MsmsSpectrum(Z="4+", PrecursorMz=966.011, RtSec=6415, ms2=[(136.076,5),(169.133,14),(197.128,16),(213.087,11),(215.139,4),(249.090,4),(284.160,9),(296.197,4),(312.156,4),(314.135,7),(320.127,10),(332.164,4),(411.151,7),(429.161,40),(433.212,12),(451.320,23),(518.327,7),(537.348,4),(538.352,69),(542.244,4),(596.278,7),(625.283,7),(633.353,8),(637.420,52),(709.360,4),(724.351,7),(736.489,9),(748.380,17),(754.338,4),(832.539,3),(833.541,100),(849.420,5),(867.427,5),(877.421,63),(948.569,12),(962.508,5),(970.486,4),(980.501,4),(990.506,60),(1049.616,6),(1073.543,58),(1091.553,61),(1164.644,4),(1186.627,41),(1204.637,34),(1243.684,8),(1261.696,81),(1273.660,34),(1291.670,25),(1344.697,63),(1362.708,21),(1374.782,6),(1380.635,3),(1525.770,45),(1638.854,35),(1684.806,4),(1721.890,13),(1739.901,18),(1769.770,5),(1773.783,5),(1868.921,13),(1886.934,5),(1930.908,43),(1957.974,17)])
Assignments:
451.320 → y1 +K(+304.21)
538.352 → y2 +S
637.420 → y3 +V
736.489 → y4 +V
833.541 → y5 +P
948.569 → y6 +D
1049.616 → y7 +T
1164.644 → y8 +D
1261.696 → y9 +P
1374.782 → y10 +L
1721.890 → y29 2+
518.327 → b3 +(+304.21)-GGV
633.353 → b4 +D
748.380 → b5 +D
877.421 → b6 +E
990.506 → b7 +I
1091.553 → b8 +T
1204.637 → b9 +L
1291.670 → b10 +S
1362.708 → b11 +A
1525.770 → b12 +Y
1638.854 → b13 +I
1739.901 → b14 +T
1886.934 → b15 +M(+15.99)
1957.974 → b16 +A
1243.684 → y9-H2O
1073.543 → b8-H2O
1186.627 → b9-H2O
1273.660 → b10-H2O
1344.697 → b11-H2O
1868.921 → b15-H2O
962.508 → a7
169.133 → internal PV-CO
197.128 → internal PV
213.087 → internal PD
215.139 → internal IT
249.090 → internal TM(+15.99)
296.197 → internal PVV
312.156 → internal DPV
314.135 → internal PDT
320.127 → internal TM(+15.99)A
332.164 → internal M(+15.99)AL
429.161 → internal PDTD
433.212 → internal ITM(+15.99)A
625.283 → internal PDTDPV
136.076 → imm. Y
What it could be: {"(+304.21)-GGVDDEITLSAYITM(+15.99)ALLESSLPDTDPVVSK(+304.21)": "99%"}
Modified residues: a TMTpro tag on the N-terminus, oxidation on M15 and a TMTpro tag on K31
Chemical formula: C157[13C]14H280N34[15N]4O59S
Neutral mass: 3860.015 Da

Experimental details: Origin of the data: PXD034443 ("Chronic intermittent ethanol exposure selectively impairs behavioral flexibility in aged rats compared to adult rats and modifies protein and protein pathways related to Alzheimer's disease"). Sample: Rattus norvegicus. Experimental condition: material: hippocampus; time: aged (70 weeks old at start); tmt mix: ethanol gavage and water gavage rats; fraction: 1. The proteins underwent trypsin digestion. Instrument of acquisition: Q Exactive HF.